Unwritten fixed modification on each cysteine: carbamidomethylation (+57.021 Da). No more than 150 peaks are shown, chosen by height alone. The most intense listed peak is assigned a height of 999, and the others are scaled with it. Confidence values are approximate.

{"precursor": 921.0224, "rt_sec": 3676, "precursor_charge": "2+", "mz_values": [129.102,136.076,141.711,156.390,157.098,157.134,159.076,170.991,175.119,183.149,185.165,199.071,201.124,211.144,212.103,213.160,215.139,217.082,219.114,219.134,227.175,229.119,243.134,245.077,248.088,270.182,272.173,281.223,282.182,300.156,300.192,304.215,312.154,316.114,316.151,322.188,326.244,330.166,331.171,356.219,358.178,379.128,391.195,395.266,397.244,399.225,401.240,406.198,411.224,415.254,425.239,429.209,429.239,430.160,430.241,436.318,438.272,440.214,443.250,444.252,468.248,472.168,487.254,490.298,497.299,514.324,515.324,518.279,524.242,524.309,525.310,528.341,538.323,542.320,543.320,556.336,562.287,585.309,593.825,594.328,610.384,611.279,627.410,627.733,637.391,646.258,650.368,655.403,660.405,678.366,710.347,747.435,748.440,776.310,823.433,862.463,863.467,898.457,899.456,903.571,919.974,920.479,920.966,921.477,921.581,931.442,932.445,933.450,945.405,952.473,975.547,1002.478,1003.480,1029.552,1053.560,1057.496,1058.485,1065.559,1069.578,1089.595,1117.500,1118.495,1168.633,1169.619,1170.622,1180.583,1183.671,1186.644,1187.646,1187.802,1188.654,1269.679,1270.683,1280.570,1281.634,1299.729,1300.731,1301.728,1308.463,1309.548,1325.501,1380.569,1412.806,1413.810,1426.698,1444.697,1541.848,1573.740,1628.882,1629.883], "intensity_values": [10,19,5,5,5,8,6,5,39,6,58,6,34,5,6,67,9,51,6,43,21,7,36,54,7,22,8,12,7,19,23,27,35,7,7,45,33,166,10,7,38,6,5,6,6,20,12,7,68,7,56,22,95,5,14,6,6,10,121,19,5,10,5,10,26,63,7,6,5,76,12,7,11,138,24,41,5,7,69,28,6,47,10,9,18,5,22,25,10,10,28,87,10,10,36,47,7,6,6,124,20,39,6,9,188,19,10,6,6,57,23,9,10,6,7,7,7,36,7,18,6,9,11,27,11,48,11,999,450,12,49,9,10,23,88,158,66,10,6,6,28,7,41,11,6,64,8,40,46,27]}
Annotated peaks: 175.119: y1; 490.298: y4; 660.405: y6; 747.435: y7; 862.463: y8; 975.547: y9; 1089.595: y10; 1186.644: y11; 593.825: y11++; 1299.729: y12; 650.368: y12++; 1412.806: y13; 1541.848: y14; 1628.882: y15; 213.160: b2; 300.192: b3; 429.239: b4; 542.320: b5; 655.403: b6; 1168.633: y11-H2O; 1169.619: y11-NH3; 585.309: y11-NH3++; 282.182: b3-H2O; 411.224: b4-H2O; 524.309: b5-H2O; 637.391: b6-H2O; 185.165: a2; 401.240: a4; 514.324: a5; 627.410: a6; 183.149: int LP-CO; 199.071: int SE-H2O; 201.124: int IS; 211.144: int LP; 212.103: int PN; 215.139: int LT; 217.082: int SE; 227.175: int LL; 229.119: int LD; 243.134: int EL; 312.154: int ISE-H2O; 316.151: int LDS; 330.166: int ISE; 356.219: int ELL; 438.272: int LLPN; 440.214: int PNLD; 443.250: int ISEL; 331.171: int ISE isotope; 430.241: b4 isotope; 444.252: int ISEL isotope; 515.324: a5 isotope; 525.310: b5-H2O isotope; 543.320: b5 isotope; 594.328: y11++ isotope; 748.440: y7 isotope; 863.467: y8 isotope; 1170.622: y11-NH3 isotope; 1187.646: y11 isotope; 1188.654: y11 2nd isotope; 1300.731: y12 isotope; 1301.728: y12 2nd isotope; 1413.810: y13 isotope; 1629.883: y15 isotope
Proposed peptides: {"VISELLPNLDSGLTTLR": "99%"}
Theoretical neutral mass: 1840.0306 Da; Order not shown by the fragments: V1-I2, G12-L13, T14-L16
Likely also present: GVLEYTDLELVSSDFR, charge 2, m/z 921.96; its peaks: 157.098: b2; 270.182: b3; 322.188: y2; 399.225: b4; 562.287: b5; 611.279: y5; 710.347: y6; 823.433: y7; 952.473: y8; 1065.559: y9; 1180.583: y10; 1281.634: y11; 1444.697: y12; 1573.740: y13

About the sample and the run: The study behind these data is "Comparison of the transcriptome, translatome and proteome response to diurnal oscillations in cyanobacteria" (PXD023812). The sample under study is from Synechocystis sp. PCC 6803 substr. GT-I. Bead-beating lysis in 8 M urea/TEAB, DTT/CAA reduction-alkylation, Lys-C then trypsin digestion, C18 Sep-Pak cleanup; nanoLC on 50 cm C18 column, 90 min gradient, Q Exactive HF data-dependent Top 8 acquisition. Proteins were proteolysed with trypsin. Data were collected with HCD fragmentation on Q Exactive HF.